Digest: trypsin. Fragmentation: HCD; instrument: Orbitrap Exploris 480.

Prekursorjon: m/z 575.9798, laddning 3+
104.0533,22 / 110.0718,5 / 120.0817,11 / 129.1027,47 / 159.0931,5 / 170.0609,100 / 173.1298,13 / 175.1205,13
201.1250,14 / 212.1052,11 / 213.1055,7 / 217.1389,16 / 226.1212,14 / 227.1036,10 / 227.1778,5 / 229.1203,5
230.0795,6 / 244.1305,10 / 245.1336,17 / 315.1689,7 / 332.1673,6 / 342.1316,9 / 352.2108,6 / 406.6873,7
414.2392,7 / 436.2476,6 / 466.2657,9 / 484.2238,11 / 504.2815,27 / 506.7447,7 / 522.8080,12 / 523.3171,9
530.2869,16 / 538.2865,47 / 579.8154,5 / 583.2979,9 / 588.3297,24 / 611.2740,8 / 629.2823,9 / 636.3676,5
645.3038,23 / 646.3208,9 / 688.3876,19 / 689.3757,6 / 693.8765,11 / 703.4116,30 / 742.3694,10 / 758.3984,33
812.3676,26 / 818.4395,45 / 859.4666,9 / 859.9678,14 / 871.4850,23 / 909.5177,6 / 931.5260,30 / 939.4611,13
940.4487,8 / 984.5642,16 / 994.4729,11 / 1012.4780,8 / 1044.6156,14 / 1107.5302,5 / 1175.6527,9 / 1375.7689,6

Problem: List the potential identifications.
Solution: LPEDSSIILLDHAFR (99%)

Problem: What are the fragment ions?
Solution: 175.1205 = y1, 530.2869 = y4, 758.3984 = y6, 871.4850 = y7, 436.2476 = y7^2, 984.5642 = y8, 636.3676 = y11^2, 693.8765 = y12^2, 538.2865 = y14^3, 629.2823 = b6, 742.3694 = b7, 611.2740 = b6-H2O, 110.0718 = imm. H, 120.0817 = imm. F